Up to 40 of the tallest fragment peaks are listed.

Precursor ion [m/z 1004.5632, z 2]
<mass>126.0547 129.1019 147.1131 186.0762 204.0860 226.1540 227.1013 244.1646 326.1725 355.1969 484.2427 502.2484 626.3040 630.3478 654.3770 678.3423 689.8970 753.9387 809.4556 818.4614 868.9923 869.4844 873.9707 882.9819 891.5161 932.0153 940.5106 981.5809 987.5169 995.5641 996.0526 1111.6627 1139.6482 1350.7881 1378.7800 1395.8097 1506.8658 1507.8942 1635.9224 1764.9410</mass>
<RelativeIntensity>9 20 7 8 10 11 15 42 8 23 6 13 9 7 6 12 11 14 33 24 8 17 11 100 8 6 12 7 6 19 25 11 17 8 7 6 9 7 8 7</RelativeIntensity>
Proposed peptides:
1. PEVATKRKASAPAAKEEPK (confidence 0.99)
PTMs: none
Molecular formula: C87H150N26O28
Share of listed intensity explained: 86%
Protein match: Histone H1-II-like (LOC103513761, A0A1S3D8U5)
Protein positions: 2-20
Organism: Diaphorina citri
Neutral mass: 2007.112 Da
Order not shown by the fragments: P1-E2, A4-A9, P12-A13
Explained peaks:
129.1019  y1-H2O
147.1131  y1
226.1540  y2-H2O
227.1013  b2
244.1646  y2
326.1725  b3
355.1969  y3-H2O
484.2427  y4-H2O
502.2484  y4
630.3478  y5
654.3770  b13++
689.8970  b14++
753.9387  b15++
809.4556  b16-H2O++
818.4614  b16++
869.4844  y8
873.9707  b17-H2O++
882.9819  b17++
891.5161  y17++
940.5106  y9
981.5809  b9
995.5641  precursor-H2O++
996.0526  precursor-NH3++
1111.6627  a11
1139.6482  b11
1350.7881  a14
1378.7800  b14
1506.8658  b15
1635.9224  b16
1764.9410  b17

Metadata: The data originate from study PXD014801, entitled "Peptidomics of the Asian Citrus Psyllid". The sample under study is from Diaphorina citri. Keep in mind that nobody digested this sample with a protease before measuring it. The measurements were made on Orbitrap Fusion Lumos.